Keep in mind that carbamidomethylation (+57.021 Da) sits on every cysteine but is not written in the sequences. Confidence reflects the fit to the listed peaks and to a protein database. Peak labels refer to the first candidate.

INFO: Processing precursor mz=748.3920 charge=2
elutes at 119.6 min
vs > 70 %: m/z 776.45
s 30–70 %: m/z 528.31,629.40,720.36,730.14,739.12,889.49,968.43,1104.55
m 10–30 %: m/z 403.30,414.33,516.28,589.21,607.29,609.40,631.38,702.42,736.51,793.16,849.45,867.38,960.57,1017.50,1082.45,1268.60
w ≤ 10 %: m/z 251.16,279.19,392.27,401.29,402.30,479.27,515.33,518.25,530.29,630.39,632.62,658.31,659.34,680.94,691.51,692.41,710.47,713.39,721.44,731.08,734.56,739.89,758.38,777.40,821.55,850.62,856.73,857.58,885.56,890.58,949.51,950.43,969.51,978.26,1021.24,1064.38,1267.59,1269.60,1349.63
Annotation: 414.33 y4; 528.31 y5; 629.40 y6; 776.45 y7; 889.49 y8; 960.57 y9; 1017.50 y10; 1104.55 y11; 609.40 y12++; 279.19 b2; 392.27 b3; 479.27 b4; 607.29 b6; 720.36 b7; 867.38 b8; 968.43 b9; 1082.45 b10; 1349.63 b13; 758.38 y7-H2O; 518.25 b5-H2O; 589.21 b6-H2O; 702.42 b7-H2O; 849.45 b8-H2O; 950.43 b9-H2O; 251.16 a2; 692.41 a7; 739.12 parent-H2O++; 630.39 y6 isotope; 721.44 b7 isotope; 777.40 y7 isotope; 850.62 b8-H2O isotope; 890.58 y8 isotope; 969.51 b9 isotope
First choice: DYLSGAIFTNPGLK
Est. probability: 0.99
Monoisotopic mass: 1494.7718 Da
Precursor mass error: -1.6 ppm
Explained intensity: 70%
Cleavages seen: 10 of 13
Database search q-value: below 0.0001
Precursor neutral mass: 1494.769 Da
Order not fixed by the main ion series: D1-Y2, P11-L13

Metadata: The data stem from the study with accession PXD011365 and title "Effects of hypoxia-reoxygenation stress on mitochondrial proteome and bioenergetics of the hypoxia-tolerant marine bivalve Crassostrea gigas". Material from Magallana gigas was analysed. The peptides result from digestion with trypsin. Peptide fragmentation: CID. Fragment tolerance: 0.5 m/z.